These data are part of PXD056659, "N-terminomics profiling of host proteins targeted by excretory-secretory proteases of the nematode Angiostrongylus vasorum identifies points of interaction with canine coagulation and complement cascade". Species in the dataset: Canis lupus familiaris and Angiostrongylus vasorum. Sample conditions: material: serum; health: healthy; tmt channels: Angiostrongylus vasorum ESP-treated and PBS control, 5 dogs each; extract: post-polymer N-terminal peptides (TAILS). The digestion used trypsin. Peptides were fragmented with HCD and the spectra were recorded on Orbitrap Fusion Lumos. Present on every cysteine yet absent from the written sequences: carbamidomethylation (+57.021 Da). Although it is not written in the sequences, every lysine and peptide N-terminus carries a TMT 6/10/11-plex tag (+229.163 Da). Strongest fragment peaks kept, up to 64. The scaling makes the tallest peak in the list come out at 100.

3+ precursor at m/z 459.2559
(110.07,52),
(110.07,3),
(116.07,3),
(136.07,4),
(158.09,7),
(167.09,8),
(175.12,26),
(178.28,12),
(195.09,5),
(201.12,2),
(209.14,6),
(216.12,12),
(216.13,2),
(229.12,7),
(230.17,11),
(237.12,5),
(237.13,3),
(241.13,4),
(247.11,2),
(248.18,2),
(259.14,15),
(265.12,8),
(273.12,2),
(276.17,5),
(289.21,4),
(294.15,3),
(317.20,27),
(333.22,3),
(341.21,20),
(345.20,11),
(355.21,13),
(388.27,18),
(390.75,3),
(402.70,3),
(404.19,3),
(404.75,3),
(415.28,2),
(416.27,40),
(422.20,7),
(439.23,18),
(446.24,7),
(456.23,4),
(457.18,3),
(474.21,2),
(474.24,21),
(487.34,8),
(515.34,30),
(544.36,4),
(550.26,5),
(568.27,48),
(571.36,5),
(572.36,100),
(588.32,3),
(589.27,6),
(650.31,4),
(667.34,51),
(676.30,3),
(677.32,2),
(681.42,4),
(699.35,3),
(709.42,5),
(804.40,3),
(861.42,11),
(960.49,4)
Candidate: SVVGHVEYTR, probability 0.99
Chemical formula: C58[13C]4H99N16[15N]O18
Monoisotopic mass: 1374.7459 Da
Bonds covered: 9 of 9
Specificity: one end was not made by the enzyme
Order taken from the database: none
Peaks accounted for: {"b4": 572.36, "immonium H": 110.07, "y5": 667.34, "y4": 568.27, "b2": 416.27, "b3": 515.34, "b1": 317.20, "y1": 175.12, "a2": 388.27, "y3": 439.23, "y2-NH3": 259.14, "b5²⁺": 355.21, "y7": 861.42, "whole tag": 230.17, "internal-GH-CO": 167.09, "a3": 487.34, "internal-YT": 265.12, "y1-NH3": 158.09, "y3-NH3": 422.20, "internal-VE": 229.12, "internal-HV-CO": 209.14, "internal-GH": 195.09, "internal-YT-CO": 237.12, "y4-H2O": 550.26, "b5": 709.42, "y2": 276.17, "immonium Y": 136.07, "y8": 960.49, "a5": 681.42, "a4": 544.36, "y5-NH3": 650.31, "a1": 289.21, "y6²⁺": 402.70, "internal-HV": 237.13, "internal-VGH": 294.15, "b6²⁺": 404.75, "y6": 804.40, "internal-VE-CO": 201.12, "internal-YT-H2O": 247.11}